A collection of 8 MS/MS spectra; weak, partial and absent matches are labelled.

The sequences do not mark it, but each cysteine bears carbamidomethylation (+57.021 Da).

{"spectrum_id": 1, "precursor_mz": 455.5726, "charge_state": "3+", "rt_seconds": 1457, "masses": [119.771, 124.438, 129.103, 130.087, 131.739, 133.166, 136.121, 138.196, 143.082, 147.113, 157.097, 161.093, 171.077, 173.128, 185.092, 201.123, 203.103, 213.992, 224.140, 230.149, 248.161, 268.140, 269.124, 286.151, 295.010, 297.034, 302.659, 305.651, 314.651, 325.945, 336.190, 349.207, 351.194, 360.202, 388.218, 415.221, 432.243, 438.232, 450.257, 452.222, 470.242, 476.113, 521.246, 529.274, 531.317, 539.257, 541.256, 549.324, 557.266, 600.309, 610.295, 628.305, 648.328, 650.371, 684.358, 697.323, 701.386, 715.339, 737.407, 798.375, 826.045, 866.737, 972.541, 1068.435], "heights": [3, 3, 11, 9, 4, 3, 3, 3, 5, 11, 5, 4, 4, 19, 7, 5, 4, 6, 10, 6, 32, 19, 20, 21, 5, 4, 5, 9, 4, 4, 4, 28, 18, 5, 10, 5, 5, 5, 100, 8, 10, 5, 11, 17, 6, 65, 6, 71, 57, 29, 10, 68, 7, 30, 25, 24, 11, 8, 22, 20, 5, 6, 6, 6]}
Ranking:
1. ERPSSASTVTTTK | 99%
Interpreted peaks: 450.26 is y4; 549.32 is y5; 628.31 is b6; 539.26 is b5-18; 557.27 is b5; 248.16 is y2; 650.37 is y6; 600.31 is a6; 349.21 is y3; 697.32 is b7-18; 737.41 is y7; 286.15 is b2; 798.38 is b8-18; 269.12 is b2-17; 268.14 is b2-18; 173.13 is int(TV-28); 529.27 is a5; 147.11 is y1; 129.10 is y1-18; 610.30 is b6-18; 130.09 is y1-17; 305.65 is b6-18^2; 452.22 is b4-18; 715.34 is b7; 185.09 is int(PS); 230.15 is y2-18; 531.32 is y5-18; 432.24 is y4-18; 360.20 is y7-18^2; 201.12 is int(TV); 157.10 is int(PS-28); 203.10 is int(TT)

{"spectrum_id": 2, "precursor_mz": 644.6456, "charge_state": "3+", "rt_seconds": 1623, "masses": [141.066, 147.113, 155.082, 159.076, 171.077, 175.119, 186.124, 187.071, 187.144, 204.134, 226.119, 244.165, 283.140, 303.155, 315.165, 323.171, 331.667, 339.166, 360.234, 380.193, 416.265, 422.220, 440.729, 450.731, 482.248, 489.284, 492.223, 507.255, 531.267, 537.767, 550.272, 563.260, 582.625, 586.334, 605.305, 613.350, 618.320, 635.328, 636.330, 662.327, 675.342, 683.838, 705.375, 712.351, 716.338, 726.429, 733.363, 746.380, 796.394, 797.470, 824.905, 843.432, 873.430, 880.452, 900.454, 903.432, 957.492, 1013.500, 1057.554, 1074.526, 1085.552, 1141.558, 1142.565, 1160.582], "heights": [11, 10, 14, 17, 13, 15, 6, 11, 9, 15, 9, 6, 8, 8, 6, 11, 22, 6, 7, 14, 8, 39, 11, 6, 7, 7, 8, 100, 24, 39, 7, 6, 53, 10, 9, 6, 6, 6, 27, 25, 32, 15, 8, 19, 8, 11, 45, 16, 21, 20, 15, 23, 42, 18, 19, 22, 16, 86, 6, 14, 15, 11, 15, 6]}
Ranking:
1. [Acetyl]-GSPGPAGPKGSPGEAGRPGEAG | 60%
Interpreted peaks: 582.63 is y20^3; 873.43 is y20^2; 796.39 is y18^2; 712.35 is y16^2; 159.08 is a2; 683.84 is y15^2; 824.91 is y19^2; 187.07 is b2; 550.27 is y19^3

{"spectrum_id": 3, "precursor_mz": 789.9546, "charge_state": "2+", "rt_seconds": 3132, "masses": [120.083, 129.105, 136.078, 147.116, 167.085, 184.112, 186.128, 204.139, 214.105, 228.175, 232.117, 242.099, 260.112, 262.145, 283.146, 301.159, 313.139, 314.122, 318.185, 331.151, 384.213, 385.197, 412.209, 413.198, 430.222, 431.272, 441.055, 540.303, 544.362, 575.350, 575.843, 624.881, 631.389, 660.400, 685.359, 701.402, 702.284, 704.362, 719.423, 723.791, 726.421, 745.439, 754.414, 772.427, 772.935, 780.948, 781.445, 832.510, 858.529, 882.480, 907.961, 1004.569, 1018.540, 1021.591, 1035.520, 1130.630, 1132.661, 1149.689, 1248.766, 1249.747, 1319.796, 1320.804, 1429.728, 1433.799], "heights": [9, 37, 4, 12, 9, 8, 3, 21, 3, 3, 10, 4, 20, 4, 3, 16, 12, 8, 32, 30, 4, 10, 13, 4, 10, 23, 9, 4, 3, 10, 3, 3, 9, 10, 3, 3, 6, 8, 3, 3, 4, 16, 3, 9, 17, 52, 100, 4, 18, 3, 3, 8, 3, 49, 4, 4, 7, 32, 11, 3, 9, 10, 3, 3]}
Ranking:
1. MAVKKYLNSILNGK | 60%
Interpreted peaks: 781.45 is parent-17^2; 780.95 is parent-18^2; 147.12 is y1; 631.39 is y6; 136.08 is imm(Y); 1130.63 is b10-18; 1018.54 is b9-17

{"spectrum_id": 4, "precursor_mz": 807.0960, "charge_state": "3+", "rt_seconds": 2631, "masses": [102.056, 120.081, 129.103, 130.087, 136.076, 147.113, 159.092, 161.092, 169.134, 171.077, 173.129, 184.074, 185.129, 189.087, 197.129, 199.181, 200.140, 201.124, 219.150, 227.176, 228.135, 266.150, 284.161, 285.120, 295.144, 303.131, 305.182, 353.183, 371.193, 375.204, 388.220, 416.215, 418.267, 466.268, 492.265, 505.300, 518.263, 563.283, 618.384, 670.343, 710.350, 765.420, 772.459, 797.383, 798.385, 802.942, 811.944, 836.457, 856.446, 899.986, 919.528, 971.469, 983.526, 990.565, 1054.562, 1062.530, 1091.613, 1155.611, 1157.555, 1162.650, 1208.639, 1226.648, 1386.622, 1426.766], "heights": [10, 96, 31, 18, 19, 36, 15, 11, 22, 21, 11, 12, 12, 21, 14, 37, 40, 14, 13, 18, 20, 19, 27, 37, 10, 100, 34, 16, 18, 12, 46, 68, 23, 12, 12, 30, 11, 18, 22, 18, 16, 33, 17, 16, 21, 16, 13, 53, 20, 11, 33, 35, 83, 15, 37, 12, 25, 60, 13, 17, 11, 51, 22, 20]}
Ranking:
1. STNIFFSPVSIATAFAM[Oxidation]LSLGTK | 99%
Interpreted peaks: 303.13 is b3; 120.08 is imm(F); 983.53 is y9; 416.22 is b4; 1155.61 is y11; 836.46 is y8; 1226.65 is y12; 388.22 is a4; 200.14 is int(NI-28); 1054.56 is y10; 285.12 is b3-18; 147.11 is y1; 305.18 is y3; 919.53 is y9-64; 765.42 is y7; 129.10 is y1-18; 505.30 is y5; 284.16 is int(SPV); 1091.61 is y11-64; 418.27 is y4; 169.13 is int(PV-28); 618.38 is y6; 189.09 is b2; 171.08 is b2-18; 1426.77 is y14; 228.14 is int(NI); 266.15 is int(SPV-18); 130.09 is y1-17; 563.28 is b5; 371.19 is int(SPVS); 772.46 is y8-64; 1162.65 is y12-64; 710.35 is b6; 802.94 is y16-18^2; 797.38 is b7; 990.57 is y10-64; 197.13 is int(PV); 201.12 is y4-17^2; 811.94 is y16^2; 185.13 is int(IA); 1062.53 is b10-18; 375.20 is int(NIF); 492.27 is y9^2; 1208.64 is y12-18; 161.09 is a2; 295.14 is int(FF)

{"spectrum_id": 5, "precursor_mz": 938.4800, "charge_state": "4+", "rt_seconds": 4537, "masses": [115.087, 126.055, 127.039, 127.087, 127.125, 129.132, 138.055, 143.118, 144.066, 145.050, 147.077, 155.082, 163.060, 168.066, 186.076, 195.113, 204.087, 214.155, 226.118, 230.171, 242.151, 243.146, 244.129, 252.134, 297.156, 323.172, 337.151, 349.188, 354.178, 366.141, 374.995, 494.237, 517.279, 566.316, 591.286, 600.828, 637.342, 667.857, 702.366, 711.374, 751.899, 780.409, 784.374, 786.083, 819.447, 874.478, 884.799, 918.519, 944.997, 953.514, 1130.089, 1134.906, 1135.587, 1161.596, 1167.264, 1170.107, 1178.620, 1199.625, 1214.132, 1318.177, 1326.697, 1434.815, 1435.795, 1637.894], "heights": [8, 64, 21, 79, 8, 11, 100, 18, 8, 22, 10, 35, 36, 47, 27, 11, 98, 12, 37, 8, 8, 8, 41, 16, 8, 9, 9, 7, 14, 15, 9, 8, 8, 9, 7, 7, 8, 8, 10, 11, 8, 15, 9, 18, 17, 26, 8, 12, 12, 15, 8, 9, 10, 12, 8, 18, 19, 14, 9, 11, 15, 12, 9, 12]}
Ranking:
1. GPPPPAGGN[Deamidated]PQQPQAPPAGQPQGPPRPPQGGRPSRPPQ | 30%
2. GPPPPAGGNPQQ[Deamidated]PQAPPAGQPQGPPRPPQGGRPSRPPQ | 25%
3. GPPPPAGGNPQ[Deamidated]QPQAPPAGQPQGPPRPPQGGRPSRPPQ | 20%
4. GPPPPAGGNPQQPQAPPAGQPQGPPRPPQGGRPSRPPQ at M+1 | 10%
Interpreted peaks, assuming the first: 127.09 is a2; 244.13 is y2; 226.12 is y2-18; 155.08 is b2; 1178.62 is y23^2; 1170.11 is y23-17^2; 786.08 is y23^3; 252.13 is b3; 1326.70 is y26^2; 953.51 is y18^2; 1199.63 is y36^3; 354.18 is int(PQQ); 945.00 is y18-17^2; 1318.18 is y26-17^2; 147.08 is y1; 1214.13 is y24^2; 1134.91 is y34^3; 323.17 is y3-18; 1167.26 is y35^3; 517.28 is b6; 297.16 is int(PQA); 884.80 is y26^3; 1130.09 is y22^2; 637.34 is y12^2; 349.19 is b4

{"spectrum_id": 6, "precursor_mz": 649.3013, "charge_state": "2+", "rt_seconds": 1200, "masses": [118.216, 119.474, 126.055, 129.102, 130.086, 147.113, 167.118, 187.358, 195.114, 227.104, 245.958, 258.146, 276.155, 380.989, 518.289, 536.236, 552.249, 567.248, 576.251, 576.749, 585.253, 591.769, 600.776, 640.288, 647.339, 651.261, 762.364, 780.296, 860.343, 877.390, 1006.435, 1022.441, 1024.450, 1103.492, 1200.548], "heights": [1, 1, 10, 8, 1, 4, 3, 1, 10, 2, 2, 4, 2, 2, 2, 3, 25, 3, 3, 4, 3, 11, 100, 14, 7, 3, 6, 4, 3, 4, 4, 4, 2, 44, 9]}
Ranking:
1. PPPEDDENKEK | 99%
Interpreted peaks: 600.78 is y10^2; 1103.49 is y9; 552.25 is y9^2; 640.29 is parent-18^2; 591.77 is y10-18^2; 195.11 is b2; 1200.55 is y10; 129.10 is y1-18; 647.34 is y5; 762.36 is y6; 147.11 is y1; 1006.44 is y8; 877.39 is y7; 258.15 is y2-18; 1022.44 is b9; 576.75 is b10^2 M+1; 780.30 is b7; 651.26 is b6; 536.24 is b5; 567.25 is b10-18^2; 576.25 is b10^2; 167.12 is a2; 276.16 is y2; 227.10 is int(PE); 518.29 is y4; 130.09 is y1-17

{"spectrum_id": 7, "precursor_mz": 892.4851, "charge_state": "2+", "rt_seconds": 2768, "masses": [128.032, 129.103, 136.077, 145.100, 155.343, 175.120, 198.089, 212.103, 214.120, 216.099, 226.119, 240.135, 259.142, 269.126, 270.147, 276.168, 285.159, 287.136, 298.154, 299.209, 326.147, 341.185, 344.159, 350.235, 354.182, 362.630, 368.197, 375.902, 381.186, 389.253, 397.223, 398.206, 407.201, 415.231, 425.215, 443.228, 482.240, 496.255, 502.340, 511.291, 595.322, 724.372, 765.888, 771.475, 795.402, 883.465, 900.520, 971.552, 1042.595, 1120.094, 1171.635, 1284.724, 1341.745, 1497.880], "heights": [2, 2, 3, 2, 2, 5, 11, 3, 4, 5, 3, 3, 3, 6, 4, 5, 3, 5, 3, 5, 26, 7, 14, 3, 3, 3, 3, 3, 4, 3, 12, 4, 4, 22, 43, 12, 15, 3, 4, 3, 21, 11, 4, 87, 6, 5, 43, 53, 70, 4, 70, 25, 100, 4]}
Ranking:
1. GGTAGVGLEAAEPTALLTR | 99%
Interpreted peaks: 1341.75 is y13; 771.48 is y7; 1042.60 is y10; 1171.64 is y11; 971.55 is y9; 425.22 is b6-18; 900.52 is y8; 326.15 is b5-18; 1284.72 is y12; 415.23 is a6; 595.32 is b8-18; 482.24 is b7-18; 344.16 is b5; 443.23 is b6; 724.37 is b9-18; 198.09 is b3-18; 795.40 is b10-18; 269.13 is b4-18; 276.17 is y2; 175.12 is y1; 216.10 is b3; 287.14 is b4; 270.15 is int(PTA); 502.34 is y4; 214.12 is int(GVG); 259.14 is y2-17; 285.16 is int(AGVG); 389.25 is y3

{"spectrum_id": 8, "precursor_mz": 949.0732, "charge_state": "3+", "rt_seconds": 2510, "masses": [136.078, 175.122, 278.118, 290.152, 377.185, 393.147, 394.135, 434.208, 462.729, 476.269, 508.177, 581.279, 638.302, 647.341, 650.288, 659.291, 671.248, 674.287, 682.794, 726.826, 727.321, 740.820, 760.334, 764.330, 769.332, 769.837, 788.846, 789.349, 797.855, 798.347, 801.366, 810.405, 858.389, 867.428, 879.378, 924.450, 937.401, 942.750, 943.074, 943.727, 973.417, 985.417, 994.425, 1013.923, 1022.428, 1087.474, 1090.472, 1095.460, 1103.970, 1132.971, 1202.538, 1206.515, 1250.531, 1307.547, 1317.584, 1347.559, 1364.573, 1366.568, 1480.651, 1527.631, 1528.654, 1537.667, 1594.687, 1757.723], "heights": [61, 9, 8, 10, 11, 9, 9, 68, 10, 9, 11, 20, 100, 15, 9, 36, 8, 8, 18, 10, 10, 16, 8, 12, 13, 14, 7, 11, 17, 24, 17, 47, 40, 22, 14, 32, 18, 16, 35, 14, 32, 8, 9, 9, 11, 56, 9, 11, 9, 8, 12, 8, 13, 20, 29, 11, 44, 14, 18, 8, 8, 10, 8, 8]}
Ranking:
1. MWKEGNKVIYDYN[Deamidated]DDDYGDNYVK | 25%
2. MWKEGN[Deamidated]KVIYDYNDDDYGDNYVK | 20%
3. MWKEGNKVIYDYNDDDYGDNYVK at M+1 | 15%
Interpreted peaks, assuming the first: 136.08 is imm(Y); 858.39 is y7; 943.07 is parent-18^3; 973.42 is y8; 1095.46 is b18-18^2; 994.43 is b16^2; 985.42 is b16-18^2

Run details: This one is from Homo sapiens. Precursor fragmentation: HCD.